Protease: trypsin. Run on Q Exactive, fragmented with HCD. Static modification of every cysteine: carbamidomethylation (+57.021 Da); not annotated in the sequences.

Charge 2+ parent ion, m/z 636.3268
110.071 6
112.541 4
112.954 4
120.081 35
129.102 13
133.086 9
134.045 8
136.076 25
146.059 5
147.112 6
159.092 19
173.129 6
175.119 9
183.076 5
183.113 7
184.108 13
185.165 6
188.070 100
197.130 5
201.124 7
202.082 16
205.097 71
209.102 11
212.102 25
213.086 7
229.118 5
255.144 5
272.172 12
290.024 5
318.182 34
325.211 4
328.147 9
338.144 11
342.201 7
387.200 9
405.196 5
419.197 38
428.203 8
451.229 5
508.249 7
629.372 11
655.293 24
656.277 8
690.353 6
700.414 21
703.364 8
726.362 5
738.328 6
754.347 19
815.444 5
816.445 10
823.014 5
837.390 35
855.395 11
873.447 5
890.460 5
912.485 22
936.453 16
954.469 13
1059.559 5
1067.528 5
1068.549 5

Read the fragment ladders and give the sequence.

With a charge of 2+, the precursor at m/z 636.3268 amounts to 1270.639 Da as a neutral molecule.

b ladder, starting at 1.007 for a proton, read from the N-terminus:
b2 209.102: +208.095 = perhaps A + H (order unknown)
b3 338.144: +129.042 = E
b4 451.229: +113.085 = L/I
b5 508.249: +57.020 = G
b6 655.293: +147.044 = M(+15.99)
b7 754.347: +99.054 = V
b8 855.395: +101.048 = T
b9 954.469: +99.074 = V
MH+ minus water minus the last b ion: 299.17 = perhaps L/I + W (order unknown)

Sequence with mass gaps: [208.095]ELGM[Oxidation]VTV[299.17]. Each L may be isoleucine.

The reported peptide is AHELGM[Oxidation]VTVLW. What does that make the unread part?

- AH: calculated 208.096, observed 208.095
- LW: calculated 299.163, observed 299.17
Calculated mass 1270.638 Da; observed 1270.639 Da.

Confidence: 99%
Matched peaks: 110.071 [imm H], 159.092 [imm W], 173.129 [internal VT-28], 183.113 [internal VT-18], 201.124 [internal VT], 205.097 [y1], 209.102 [b2], 318.182 [y2], 328.147 [b6(2+)], 338.144 [b3], 419.197 [b8-18(2+)], 428.203 [b8(2+)], 451.229 [b4], 508.249 [b5], 655.293 [b6], 690.353 [b7-64], 726.362 [a7], 754.347 [b7], 837.390 [b8-18], 855.395 [b8], 936.453 [b9-18], 954.469 [b9]